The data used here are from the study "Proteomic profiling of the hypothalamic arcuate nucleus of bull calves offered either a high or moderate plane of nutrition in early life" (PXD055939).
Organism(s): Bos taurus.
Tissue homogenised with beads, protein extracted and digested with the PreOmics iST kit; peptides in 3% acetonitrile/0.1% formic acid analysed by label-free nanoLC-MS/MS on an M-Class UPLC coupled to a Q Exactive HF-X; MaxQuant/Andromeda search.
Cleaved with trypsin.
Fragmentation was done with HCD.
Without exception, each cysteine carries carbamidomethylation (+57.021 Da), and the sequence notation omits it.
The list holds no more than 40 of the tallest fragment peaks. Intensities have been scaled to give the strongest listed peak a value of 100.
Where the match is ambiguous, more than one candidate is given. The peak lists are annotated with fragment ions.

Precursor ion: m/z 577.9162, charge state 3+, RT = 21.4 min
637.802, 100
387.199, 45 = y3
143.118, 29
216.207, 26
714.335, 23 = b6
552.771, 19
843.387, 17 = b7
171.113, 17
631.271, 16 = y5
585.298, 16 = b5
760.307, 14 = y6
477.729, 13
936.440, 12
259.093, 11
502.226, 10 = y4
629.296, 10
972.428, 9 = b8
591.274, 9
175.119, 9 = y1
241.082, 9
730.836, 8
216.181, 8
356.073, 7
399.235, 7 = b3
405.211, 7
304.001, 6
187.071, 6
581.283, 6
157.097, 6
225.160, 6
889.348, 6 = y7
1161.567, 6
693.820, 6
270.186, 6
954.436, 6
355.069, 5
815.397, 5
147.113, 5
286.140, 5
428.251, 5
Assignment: RLEGEEEEEEDPDR
Confidence: 0.99
Modified residues: none | Formula: C68H106N20O33 | Error: +2.1 ppm | Explained intensity: 32% | Bonds covered: 9 of 13 | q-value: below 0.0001 | Source protein: Chromogranin-A (CHGA, P05059) | Taxon: Bos taurus